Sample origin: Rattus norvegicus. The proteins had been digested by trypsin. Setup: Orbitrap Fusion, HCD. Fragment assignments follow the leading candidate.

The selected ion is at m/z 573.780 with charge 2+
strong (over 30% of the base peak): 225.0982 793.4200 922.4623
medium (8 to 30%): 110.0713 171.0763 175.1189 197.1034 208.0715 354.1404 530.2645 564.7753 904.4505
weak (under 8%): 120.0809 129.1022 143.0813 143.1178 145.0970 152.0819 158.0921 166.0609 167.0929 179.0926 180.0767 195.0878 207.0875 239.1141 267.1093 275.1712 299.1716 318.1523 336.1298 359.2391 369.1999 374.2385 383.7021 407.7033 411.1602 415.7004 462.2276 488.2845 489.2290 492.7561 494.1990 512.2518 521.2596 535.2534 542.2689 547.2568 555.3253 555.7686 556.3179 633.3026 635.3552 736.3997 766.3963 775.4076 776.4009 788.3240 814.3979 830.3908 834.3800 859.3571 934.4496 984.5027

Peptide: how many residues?
Residues: 10.

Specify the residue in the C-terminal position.
R, that is, arginine.

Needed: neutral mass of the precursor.
1145.545 Da, the result of (m/z minus 1.00728) times 2.

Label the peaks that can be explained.
110.0713 [H immonium], 120.0809 [F immonium], 158.0921 [y1-NH3], 175.1189 [y1], 197.1034 [a2], 207.0875 [b2-H2O], 225.0982 [b2], 239.1141 [internal-HE-CO], 267.1093 [internal-HE], 336.1298 [b3-H2O], 354.1404 [b3], 359.2391 [y3], 411.1602 [b4], 488.2845 [y4], 494.1990 [b5-H2O], 521.2596 [y9-H2O++], 530.2645 [y9++], 564.7753 [precursor-H2O++], 635.3552 [y5], 736.3997 [y6], 775.4076 [y7-H2O], 776.4009 [y7-NH3], 788.3240 [b7], 793.4200 [y7], 859.3571 [b8], 904.4505 [y8-H2O], 922.4623 [y8]

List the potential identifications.
1. SHEGTFEAIR, probability 99%

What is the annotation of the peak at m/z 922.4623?
Peak m/z 922.4623 -> y8: the last 8 residues (EGTFEAIR), charge 1+.